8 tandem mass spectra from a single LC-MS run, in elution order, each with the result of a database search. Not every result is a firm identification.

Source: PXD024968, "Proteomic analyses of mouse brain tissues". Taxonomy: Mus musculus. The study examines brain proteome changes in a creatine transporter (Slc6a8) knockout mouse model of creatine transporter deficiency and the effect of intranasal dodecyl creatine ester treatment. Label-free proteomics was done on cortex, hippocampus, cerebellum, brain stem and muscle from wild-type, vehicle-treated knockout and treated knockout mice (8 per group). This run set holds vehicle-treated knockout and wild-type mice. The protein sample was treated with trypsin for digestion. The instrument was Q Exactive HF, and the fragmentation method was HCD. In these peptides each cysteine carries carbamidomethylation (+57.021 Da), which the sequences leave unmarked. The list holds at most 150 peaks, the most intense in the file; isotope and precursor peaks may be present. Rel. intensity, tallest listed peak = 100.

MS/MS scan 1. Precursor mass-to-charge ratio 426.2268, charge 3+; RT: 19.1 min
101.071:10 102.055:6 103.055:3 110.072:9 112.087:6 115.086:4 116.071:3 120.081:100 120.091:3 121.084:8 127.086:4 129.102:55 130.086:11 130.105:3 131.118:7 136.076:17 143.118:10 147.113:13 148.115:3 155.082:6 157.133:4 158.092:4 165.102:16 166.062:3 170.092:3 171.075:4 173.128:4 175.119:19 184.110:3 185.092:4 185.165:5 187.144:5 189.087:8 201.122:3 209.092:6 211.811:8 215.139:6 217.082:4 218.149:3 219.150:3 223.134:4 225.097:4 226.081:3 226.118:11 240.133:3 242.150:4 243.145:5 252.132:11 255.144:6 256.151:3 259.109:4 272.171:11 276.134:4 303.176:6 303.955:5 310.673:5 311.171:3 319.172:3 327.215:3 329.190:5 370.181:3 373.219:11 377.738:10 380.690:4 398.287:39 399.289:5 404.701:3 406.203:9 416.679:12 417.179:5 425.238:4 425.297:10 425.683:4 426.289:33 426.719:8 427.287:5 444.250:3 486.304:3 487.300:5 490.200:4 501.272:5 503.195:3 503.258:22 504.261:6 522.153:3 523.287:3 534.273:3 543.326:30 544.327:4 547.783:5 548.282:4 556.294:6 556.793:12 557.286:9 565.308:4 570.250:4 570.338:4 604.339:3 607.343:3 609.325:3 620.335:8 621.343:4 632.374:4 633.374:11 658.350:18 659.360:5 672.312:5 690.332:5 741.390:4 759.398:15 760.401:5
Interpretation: FQNKTN[Deamidated]GITPR - 0.99
Mods: deamidation on N6
Elemental formula: C55H89N17O18
Monoisotopic mass: 1275.6571 Da
Mass error: +1.1 ppm
Intensity explained: 36%
Peak annotations: 101.07 imm(Q), 112.09 imm(R-NH3), 120.08 imm(F), 121.08 imm(F) isotope, 158.09 y(1)-NH3, 175.12 y(1), 255.14 y(2)-NH3, 259.11 b(2)-NH3, 272.17 y(2), 276.13 b(2), 373.22 y(3), 444.25 y(8)++, 486.30 y(4), 501.27 y(9)++, 503.26 b(9)++, 543.33 y(5), 544.33 y(5) isotope, 556.29 y(10)-H2O++, 556.79 y(10)-NH3++, 565.31 y(10)++, 658.35 y(6), 659.36 y(6) isotope, 741.39 y(7)-H2O, 759.40 y(7), 760.40 y(7) isotope

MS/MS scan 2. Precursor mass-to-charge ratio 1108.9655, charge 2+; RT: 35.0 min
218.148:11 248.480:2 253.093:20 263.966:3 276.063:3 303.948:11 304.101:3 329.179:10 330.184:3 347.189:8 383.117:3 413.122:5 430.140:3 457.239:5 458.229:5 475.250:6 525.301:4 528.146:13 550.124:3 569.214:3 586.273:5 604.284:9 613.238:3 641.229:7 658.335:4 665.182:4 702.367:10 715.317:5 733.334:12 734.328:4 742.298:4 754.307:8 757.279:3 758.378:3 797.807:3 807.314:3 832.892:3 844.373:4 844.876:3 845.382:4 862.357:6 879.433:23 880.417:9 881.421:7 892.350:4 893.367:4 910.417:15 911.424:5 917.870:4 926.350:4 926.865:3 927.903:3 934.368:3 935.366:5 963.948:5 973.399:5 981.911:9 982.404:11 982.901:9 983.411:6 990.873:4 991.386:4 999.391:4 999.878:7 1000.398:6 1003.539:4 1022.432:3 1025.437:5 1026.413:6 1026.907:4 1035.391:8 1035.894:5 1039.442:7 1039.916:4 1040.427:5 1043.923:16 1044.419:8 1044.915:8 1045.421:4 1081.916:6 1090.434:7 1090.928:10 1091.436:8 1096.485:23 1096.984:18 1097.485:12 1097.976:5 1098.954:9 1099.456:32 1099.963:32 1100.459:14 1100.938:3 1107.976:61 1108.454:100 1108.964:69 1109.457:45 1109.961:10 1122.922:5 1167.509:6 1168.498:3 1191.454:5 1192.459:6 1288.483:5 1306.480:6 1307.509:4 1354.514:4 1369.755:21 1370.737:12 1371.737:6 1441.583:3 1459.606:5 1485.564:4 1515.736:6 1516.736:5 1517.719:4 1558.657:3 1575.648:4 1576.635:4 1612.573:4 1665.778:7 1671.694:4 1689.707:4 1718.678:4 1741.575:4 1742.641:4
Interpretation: HDCDLLREQYEEEMEAK with a sodium ion in place of a proton (+21.982 Da) (unlocalised) - 0.90
Protein match: Myosin-6 (Myh6, Q02566)
Residues: 1340-1356
Peak annotations: 218.15 y(2), 253.09 b(2), 329.18 y(3)-H2O, 330.18 y(3)-H2O isotope, 347.19 y(3), 413.12 b(3), 528.15 b(4), 613.24 a(5), 641.23 b(5), 754.31 b(6), 845.38 y(13)++, 910.42 b(7), 911.42 b(7) isotope, 926.87 b(14)-H2O++, 1000.40 b(15)++, 1022.43 b(8)-NH3, 1039.44 b(8), 1167.51 b(9), 1307.51 y(10), 1441.58 b(11)-H2O, 1459.61 b(11), 1558.66 y(12)-H2O

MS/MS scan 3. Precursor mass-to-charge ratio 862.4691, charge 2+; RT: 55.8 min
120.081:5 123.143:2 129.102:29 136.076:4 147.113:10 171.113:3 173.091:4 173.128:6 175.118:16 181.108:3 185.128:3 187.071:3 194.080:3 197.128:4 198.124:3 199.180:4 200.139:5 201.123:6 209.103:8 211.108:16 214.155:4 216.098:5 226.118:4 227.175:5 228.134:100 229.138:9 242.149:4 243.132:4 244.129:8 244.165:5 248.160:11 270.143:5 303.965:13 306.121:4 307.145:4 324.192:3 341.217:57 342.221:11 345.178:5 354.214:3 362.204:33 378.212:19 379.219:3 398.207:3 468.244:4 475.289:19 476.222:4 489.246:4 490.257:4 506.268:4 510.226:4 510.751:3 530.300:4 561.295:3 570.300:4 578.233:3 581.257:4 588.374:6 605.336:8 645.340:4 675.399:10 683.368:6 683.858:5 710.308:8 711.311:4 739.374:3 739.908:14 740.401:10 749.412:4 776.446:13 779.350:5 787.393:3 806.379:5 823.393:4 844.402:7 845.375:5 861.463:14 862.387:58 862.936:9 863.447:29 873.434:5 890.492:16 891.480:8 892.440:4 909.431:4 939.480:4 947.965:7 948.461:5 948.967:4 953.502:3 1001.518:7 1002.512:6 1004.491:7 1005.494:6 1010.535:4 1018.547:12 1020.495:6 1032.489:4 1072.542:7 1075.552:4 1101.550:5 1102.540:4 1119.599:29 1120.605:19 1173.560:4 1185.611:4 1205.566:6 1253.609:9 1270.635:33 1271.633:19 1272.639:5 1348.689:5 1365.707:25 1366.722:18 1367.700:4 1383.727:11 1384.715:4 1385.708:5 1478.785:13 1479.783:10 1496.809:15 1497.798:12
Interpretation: VQLLHS[Formyl]QNTSLINTK - 0.85
Mods: formylation on S6
Elemental formula: C74H126N22O25
Monoisotopic mass: 1722.9264 Da
Mass error: -1.6 ppm
Intensity explained: 52%
Protein match: Myosin, heavy polypeptide 13, skeletal muscle (Myh13, B1AR69)
Residues: 1717-1731
Peak annotations: 129.10 y(1)-H2O, 147.11 y(1), 173.13 int SL-CO, 199.18 int LL-CO, 200.14 a(2), 201.12 int SL, 211.11 b(2)-NH3, 214.16 int QL-CO, 216.10 int NT, 227.18 int LL, 228.13 b(2), 229.14 b(2) isotope, 242.15 int QL, 248.16 y(2), 324.19 b(3)-NH3, 341.22 b(3), 342.22 b(3) isotope, 345.18 y(3)-NH3, 362.20 y(3), 475.29 y(4), 588.37 y(5), 675.40 y(6), 683.37 y(12)-H2O++, 683.86 y(12)-NH3++, 739.91 y(13)-H2O++, 776.45 y(7), 890.49 y(8), 1001.52 y(9)-NH3, 1018.55 y(9), 1253.61 y(11)-NH3, 1270.64 y(11), 1271.63 y(11) isotope, 1272.64 y(11) 2nd isotope, 1365.71 y(12)-H2O, 1366.72 y(12)-H2O isotope, 1383.73 y(12), 1478.79 y(13)-H2O, 1479.78 y(13)-H2O isotope, 1496.81 y(13)

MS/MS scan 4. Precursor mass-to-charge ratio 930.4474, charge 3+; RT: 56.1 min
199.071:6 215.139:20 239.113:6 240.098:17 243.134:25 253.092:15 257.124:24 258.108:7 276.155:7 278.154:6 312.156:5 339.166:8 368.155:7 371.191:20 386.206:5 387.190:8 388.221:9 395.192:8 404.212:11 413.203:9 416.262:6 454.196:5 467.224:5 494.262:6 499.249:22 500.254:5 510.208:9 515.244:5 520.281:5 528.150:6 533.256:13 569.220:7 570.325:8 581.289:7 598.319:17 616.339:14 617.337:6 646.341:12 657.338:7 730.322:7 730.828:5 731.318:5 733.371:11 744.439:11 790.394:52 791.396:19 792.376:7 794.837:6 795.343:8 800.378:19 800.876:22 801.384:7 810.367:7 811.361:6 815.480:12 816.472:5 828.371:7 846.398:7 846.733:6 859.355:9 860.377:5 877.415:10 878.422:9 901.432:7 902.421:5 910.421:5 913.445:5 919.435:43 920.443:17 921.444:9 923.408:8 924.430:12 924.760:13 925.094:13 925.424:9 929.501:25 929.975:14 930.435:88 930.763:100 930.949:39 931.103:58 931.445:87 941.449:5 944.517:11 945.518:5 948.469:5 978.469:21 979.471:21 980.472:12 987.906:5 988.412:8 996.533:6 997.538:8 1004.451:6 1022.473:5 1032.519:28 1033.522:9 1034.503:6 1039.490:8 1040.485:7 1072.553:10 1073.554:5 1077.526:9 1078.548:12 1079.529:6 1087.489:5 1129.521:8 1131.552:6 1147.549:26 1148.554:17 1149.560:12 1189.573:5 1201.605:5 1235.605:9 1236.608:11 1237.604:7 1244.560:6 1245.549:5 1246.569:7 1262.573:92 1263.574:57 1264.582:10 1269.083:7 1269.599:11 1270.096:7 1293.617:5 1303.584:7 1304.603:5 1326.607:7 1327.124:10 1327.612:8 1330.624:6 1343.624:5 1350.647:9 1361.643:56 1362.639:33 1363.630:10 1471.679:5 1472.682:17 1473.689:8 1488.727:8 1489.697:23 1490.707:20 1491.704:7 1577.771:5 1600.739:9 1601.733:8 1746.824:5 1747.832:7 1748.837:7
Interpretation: HDCDLLREQYEEEKEAKAELQR - 0.40
Peak annotations: 253.09 b(2), 416.26 y(3), 528.15 b(4), 598.32 y(5)-H2O, 616.34 y(5), 617.34 y(5) isotope, 657.34 y(11)-NH3++, 730.32 b(11)++, 730.83 b(11)++ isotope, 744.44 y(6), 794.84 b(12)++, 795.34 b(12)++ isotope, 815.48 y(7), 859.36 b(13)++, 910.42 b(7), 923.41 b(14)++, 924.43 p-H2O+++, 924.76 p-H2O+++ isotope, 925.09 p-H2O+++ 2nd isotope, 925.42 p-H2O+++ 3rd isotope, 944.52 y(8), 945.52 y(8) isotope, 1087.49 b(17)++

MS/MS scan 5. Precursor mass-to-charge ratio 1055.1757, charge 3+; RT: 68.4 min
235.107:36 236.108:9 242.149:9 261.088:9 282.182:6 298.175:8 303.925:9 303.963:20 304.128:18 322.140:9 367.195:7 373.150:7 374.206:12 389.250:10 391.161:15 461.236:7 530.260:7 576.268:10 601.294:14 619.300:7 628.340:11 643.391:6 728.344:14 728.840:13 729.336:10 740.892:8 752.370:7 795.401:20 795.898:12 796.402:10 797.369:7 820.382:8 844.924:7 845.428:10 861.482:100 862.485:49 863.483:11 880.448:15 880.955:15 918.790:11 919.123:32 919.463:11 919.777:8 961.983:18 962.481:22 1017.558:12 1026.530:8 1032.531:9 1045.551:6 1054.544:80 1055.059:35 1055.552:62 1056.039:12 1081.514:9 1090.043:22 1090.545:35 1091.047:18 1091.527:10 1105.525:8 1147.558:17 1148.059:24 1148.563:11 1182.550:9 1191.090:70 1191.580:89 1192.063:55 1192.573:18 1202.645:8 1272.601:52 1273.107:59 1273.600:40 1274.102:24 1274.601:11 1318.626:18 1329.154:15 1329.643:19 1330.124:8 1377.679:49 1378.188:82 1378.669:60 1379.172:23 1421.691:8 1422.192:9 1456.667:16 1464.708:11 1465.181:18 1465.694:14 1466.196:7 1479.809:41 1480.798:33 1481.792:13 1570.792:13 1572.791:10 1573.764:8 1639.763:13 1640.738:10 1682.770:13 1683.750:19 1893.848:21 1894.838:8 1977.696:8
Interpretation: AYSSPLYSDQQYAVSAANRNDPVFETLR via the M+1 peak - 0.99
Mods: none
Elemental formula: C139H208N38O47
Monoisotopic mass: 3161.5054 Da
Intensity explained: 48%
Protein match: SH3 and cysteine-rich domain-containing protein 3 (Stac3, Q8BZ71)
Residues: 150-177
Peak annotations: 235.11 b(2), 236.11 b(2) isotope, 298.18 int SPL, 304.13 b(3)-H2O, 322.14 b(3), 374.21 y(6)-NH3++, 389.25 y(3), 391.16 b(4)-H2O, 461.24 int SPLY, 576.27 int PLYSD, 601.29 b(6)-H2O, 619.30 b(6), 795.40 y(14)++, 795.90 y(14)++ isotope, 796.40 y(14)++ 2nd isotope, 844.92 y(15)++, 845.43 y(15)++ isotope, 861.48 y(7), 862.49 y(7) isotope, 863.48 y(7) 2nd isotope, 880.45 y(16)++, 880.96 y(16)++ isotope, 961.98 y(17)++, 962.48 y(17)++ isotope, 1081.51 y(19)-NH3++, 1090.04 y(19)++, 1090.55 y(9), 1147.56 y(20)++, 1148.06 y(20)++ isotope, 1148.56 y(20)++ 2nd isotope, 1182.55 y(21)-NH3++, 1191.09 y(21)++, 1272.60 y(22)++, 1273.11 y(22)++ isotope, 1273.60 y(22)++ 2nd isotope, 1274.10 y(22)++ 3rd isotope, 1329.15 y(23)++, 1377.68 y(24)++, 1378.19 y(24)++ isotope, 1464.71 y(26)++, 1572.79 y(14)-NH3

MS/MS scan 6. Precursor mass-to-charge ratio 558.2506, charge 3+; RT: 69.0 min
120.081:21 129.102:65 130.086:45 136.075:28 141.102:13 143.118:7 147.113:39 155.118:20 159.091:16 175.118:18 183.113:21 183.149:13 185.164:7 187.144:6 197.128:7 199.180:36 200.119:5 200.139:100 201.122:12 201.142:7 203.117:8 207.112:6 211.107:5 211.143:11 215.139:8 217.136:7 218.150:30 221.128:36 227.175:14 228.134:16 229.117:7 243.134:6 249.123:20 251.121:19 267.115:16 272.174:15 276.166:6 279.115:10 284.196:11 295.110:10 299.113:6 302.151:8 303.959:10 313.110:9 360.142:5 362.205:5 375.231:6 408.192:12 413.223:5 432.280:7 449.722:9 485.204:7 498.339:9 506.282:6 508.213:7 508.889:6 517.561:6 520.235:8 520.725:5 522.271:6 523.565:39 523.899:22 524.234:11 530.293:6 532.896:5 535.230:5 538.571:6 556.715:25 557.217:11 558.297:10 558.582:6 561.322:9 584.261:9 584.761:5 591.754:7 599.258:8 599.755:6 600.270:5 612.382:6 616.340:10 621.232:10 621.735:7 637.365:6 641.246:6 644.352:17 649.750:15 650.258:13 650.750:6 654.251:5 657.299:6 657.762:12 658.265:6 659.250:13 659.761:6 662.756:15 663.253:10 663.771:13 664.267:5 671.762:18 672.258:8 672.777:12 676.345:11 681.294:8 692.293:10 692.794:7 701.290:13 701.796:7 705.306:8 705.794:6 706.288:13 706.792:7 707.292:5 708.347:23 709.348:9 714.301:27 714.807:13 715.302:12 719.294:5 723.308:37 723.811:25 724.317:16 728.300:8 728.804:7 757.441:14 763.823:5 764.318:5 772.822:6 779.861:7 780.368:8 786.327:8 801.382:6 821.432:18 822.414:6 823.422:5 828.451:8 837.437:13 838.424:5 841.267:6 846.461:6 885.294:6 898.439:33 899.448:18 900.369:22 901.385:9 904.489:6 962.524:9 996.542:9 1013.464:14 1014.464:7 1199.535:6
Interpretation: NLTEEMAGLDETIAK, carrying a calcium ion in place of two protons (+37.947 Da) at an undetermined site - 0.90
Peak annotations: 129.10 y(1)-H2O, 130.09 y(1)-NH3, 147.11 y(1), 200.14 a(2), 201.12 y(2)-NH3, 201.14 a(2) isotope, 211.11 b(2)-NH3, 218.15 y(2), 228.13 b(2), 432.28 y(4), 520.24 y(14)+++, 561.32 y(5), 599.26 y(11)-H2O++, 599.76 y(11)-H2O++ isotope, 676.35 y(6), 714.30 y(13)-H2O++, 714.81 y(13)-H2O++ isotope, 715.30 y(13)-H2O++ 2nd isotope, 723.31 y(13)++, 723.81 y(13)++ isotope, 724.32 y(13)++ 2nd isotope, 828.45 y(8)-H2O, 846.46 y(8)

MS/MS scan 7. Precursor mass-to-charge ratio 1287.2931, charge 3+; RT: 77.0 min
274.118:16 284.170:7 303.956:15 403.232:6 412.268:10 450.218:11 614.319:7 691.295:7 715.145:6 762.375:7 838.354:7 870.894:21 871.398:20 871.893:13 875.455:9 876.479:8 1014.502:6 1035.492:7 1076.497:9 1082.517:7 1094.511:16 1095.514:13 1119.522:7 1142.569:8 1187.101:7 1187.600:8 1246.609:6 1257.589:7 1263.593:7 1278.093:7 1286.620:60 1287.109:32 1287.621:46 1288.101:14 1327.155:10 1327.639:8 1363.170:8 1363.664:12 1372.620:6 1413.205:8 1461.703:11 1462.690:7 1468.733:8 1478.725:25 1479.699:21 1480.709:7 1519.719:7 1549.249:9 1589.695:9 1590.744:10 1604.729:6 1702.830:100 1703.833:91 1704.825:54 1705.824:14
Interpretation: GSFIDLECIVAGSHPISIQ[Deamidated]WFKDDQEISASDKHK via the M+1 peak - 0.80; else GSFIDLECIVAGSHPISIQWFKDDQEISASDKHK via the M+2 peak - 0.10
Protein match: Titin (Ttn, A2ASS6)
Residues: 5577-5610
Peak annotations (best match): 274.12 b(3)-H2O, 284.17 y(2), 412.27 y(3), 614.32 y(5), 762.38 b(7), 1014.50 y(9), 1035.49 b(9), 1142.57 y(10), 1187.10 y(20)++, 1187.60 y(20)++ isotope, 1246.61 y(21)-H2O++, 1257.59 y(11), 1327.64 y(23)++, 1363.17 y(24)++, 1363.66 y(24)++ isotope, 1372.62 y(12), 1549.25 y(27)++

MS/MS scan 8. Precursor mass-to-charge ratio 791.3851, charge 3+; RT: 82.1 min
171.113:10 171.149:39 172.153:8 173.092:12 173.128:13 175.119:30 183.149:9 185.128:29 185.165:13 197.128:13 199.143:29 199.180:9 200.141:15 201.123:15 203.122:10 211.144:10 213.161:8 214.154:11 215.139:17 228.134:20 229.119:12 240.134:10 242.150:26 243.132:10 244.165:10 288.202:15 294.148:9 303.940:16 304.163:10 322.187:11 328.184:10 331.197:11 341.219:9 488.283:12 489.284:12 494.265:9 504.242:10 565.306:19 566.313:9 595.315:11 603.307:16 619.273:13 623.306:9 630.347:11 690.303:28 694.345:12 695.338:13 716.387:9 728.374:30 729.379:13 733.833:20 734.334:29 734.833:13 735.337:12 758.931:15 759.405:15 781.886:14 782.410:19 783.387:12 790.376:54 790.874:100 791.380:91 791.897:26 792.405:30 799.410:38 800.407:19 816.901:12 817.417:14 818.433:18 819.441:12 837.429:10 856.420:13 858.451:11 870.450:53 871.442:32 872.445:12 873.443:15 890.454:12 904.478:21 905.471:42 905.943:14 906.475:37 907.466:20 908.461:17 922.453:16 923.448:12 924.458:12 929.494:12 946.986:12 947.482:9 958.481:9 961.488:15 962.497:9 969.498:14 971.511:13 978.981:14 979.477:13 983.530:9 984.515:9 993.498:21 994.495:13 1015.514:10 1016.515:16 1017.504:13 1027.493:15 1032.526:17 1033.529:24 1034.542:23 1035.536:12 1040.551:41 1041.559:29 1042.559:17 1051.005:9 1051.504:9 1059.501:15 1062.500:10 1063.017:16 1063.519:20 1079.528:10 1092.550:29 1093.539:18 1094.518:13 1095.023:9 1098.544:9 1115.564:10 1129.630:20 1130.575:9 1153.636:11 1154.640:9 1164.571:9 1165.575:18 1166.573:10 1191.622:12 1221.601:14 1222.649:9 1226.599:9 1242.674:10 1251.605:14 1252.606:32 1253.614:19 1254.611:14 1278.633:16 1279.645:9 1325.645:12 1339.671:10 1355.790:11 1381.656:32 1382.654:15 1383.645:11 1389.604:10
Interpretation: LAACFLDSM[Oxidation]ATLGLAAYGYGIR plus a sodium ion in place of a proton (+21.982 Da), site not determined - 0.90
Peak annotations: 175.12 y(1), 185.13 b(2), 288.20 y(2), 565.31 y(5), 566.31 y(5) isotope, 728.37 y(6), 729.38 y(6) isotope, 791.38 p+++, 799.41 y(7), 800.41 y(7) isotope, 870.45 y(8), 946.99 y(18)-CH4SO++, 947.48 y(18)-CH4SO++ isotope, 978.98 y(18)++, 979.48 y(18)++ isotope, 983.53 y(9), 1040.55 y(10), 1041.56 y(10) isotope, 1042.56 y(10) 2nd isotope, 1094.52 y(20)++, 1095.02 y(20)++ isotope, 1153.64 y(11), 1154.64 y(11) isotope, 1389.60 b(13)